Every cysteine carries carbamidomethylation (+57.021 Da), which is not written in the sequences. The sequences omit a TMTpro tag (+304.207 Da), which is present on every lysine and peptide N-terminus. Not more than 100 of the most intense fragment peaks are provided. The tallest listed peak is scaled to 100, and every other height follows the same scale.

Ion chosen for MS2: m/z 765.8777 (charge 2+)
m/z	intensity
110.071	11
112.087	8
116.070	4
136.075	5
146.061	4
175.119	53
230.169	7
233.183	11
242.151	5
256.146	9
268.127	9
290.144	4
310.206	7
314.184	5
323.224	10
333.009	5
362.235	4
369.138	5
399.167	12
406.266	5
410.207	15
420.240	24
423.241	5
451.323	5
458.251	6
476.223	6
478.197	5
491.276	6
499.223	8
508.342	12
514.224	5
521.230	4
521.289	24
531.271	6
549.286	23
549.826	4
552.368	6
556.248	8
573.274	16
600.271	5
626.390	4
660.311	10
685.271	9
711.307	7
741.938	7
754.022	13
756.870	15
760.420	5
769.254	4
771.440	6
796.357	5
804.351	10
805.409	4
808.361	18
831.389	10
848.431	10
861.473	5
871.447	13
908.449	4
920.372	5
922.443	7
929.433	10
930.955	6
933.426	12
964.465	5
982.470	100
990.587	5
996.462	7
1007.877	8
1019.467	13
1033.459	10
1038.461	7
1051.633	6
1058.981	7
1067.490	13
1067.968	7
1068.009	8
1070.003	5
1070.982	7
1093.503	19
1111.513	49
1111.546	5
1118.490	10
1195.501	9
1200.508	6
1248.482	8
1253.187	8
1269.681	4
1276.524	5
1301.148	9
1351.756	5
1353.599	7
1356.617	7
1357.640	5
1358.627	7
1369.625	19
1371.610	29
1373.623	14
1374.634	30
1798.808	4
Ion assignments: Imm-R-NH3 (112.087), y1+ (175.119), y2+ (290.144), int(PWD) (399.167), b1+ (420.240), y3+ (476.223), a2+ (521.289), b2-H2O+ (531.271), b2+ (549.286), y4-NH3+ (556.248), y4+ (573.274), y5+ (660.311), int(PQSPWD) (711.307), parent-H2O++ (756.870), b5+ (871.447), y8-H2O+ (964.465), y8+ (982.470), y9-H2O+ (1093.503), y9+ (1111.513), b9+ (1356.617)
Match: DEPPQSPWDR [99%]
PTMs: only the fixed ones | Molecular formula: C61[13C]7H100N16[15N]2O22 | Precursor mass error: -1.7 ppm | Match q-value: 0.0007 | From protein: Apolipoprotein A-I (APOA1, P02647) | Location: 25-34 | Protein's organism: Homo sapiens | Precursor neutral mass: 1529.741 Da | Peptide ends: one end was not made by the enzyme

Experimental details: Sample: Homo sapiens. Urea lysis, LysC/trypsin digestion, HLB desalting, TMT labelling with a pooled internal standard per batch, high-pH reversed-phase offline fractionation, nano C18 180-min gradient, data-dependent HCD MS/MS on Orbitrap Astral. Protease used: trypsin. The measurements used Orbitrap Astral as the mass spectrometer and HCD for fragmentation.